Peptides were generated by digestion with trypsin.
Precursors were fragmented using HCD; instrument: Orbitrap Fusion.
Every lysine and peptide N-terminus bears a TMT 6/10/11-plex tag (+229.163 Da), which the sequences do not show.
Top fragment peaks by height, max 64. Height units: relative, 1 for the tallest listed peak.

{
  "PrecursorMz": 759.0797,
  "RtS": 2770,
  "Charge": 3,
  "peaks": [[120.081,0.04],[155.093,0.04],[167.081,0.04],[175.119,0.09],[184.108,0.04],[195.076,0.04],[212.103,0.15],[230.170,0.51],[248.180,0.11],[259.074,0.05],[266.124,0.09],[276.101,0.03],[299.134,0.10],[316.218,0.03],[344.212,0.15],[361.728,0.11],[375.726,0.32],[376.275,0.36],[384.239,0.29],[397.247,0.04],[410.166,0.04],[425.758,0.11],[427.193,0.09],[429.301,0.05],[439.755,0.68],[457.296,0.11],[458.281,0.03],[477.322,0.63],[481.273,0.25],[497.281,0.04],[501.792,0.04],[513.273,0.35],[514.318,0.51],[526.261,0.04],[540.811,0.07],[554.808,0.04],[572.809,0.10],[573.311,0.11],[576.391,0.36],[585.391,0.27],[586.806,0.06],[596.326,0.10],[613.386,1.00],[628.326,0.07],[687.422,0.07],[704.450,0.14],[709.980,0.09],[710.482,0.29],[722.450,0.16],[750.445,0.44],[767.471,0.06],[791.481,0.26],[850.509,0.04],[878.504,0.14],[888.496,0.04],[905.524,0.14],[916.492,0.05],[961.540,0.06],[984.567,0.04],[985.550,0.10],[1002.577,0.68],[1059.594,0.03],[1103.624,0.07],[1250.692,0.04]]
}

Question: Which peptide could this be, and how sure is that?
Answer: NLGVHQM(+15.99)FTPNSQVTK (prob. 0.99)

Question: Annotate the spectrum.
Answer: [(120.08, "imm. F"), (184.11, "PN-CO internal"), (212.10, "PN internal"), (230.17, "intact tag"), (266.12, "HQ internal"), (276.10, "QM(+15.99) internal"), (299.13, "PNS internal"), (316.22, "a1"), (344.21, "b1"), (375.73, "b5++"), (376.28, "y1"), (427.19, "PNSQ internal"), (429.30, "a2"), (439.76, "b6++"), (457.30, "b2"), (477.32, "y2"), (501.79, "y7++"), (513.27, "b7++"), (514.32, "b3"), (526.26, "PNSQV internal"), (576.39, "y3"), (585.39, "a4"), (586.81, "b8++"), (613.39, "b4"), (628.33, "b9-H2O++"), (687.42, "y4-NH3"), (704.45, "y4"), (722.45, "a5"), (750.45, "b5"), (791.48, "y5"), (850.51, "a6"), (878.50, "b6"), (888.50, "y6-NH3"), (905.52, "y6"), (961.54, "b7-CH4SO"), (984.57, "y7-H2O"), (985.55, "y7-NH3"), (1002.58, "y7"), (1103.62, "y8"), (1250.69, "y9")]

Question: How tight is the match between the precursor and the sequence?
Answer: By calculation the m/z is 759.0805, which means an error of -1.0 ppm.